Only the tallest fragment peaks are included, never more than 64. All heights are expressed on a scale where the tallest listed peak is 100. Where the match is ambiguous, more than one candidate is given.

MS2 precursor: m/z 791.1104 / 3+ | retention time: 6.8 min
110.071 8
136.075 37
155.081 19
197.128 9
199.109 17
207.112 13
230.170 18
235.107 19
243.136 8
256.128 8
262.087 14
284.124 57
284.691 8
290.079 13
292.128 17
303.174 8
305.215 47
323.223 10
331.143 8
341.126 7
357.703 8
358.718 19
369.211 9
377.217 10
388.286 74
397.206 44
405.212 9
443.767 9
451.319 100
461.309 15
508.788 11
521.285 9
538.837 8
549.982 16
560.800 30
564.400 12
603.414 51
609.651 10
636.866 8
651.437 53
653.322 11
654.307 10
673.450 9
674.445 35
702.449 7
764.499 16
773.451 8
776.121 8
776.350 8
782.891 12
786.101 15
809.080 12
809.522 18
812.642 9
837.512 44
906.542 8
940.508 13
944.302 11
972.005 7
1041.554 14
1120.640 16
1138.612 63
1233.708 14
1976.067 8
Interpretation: YAGLK[TMTpro]PGELPTC[Carbamidomethyl]ESLK[TMTpro]
Estimated confidence: 99%
Mods: a TMTpro tag on K5, carbamidomethylation on C12 and a TMTpro tag on K16
Formula: C94[13C]14H177N21[15N]4O31S
Intensity explained: 56%
Bond coverage: 11 of 15
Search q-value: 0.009
Organism: Homo sapiens
Observed mass: 2370.309 Da
Assignments: [(451.32, "y1"), (1138.61, "y7"), (284.12, "internal PGE"), (651.44, "y3"), (603.41, "internal GLK[TMTpro]"), (305.22, "whole tag"), (397.21, "internal PGEL"), (837.51, "b5"), (136.08, "immonium Y"), (560.80, "y7-H2O++"), (235.11, "b2"), (809.52, "a5"), (292.13, "b3"), (1120.64, "b8"), (1041.55, "y6"), (1233.71, "b9"), (940.51, "y5"), (207.11, "a2"), (564.40, "y2"), (377.22, "a4"), (521.29, "y6++"), (405.21, "b4")]

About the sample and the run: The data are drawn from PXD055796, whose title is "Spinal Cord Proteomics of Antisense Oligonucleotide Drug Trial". The sample is from Homo sapiens. The sample: run type: fraction series; material: spinal cord tissue; extract: high-pH reversed-phase peptide fraction; fraction: 86. The proteins had been digested by trypsin. Instrument used: Orbitrap Astral. Fragmentation used: HCD.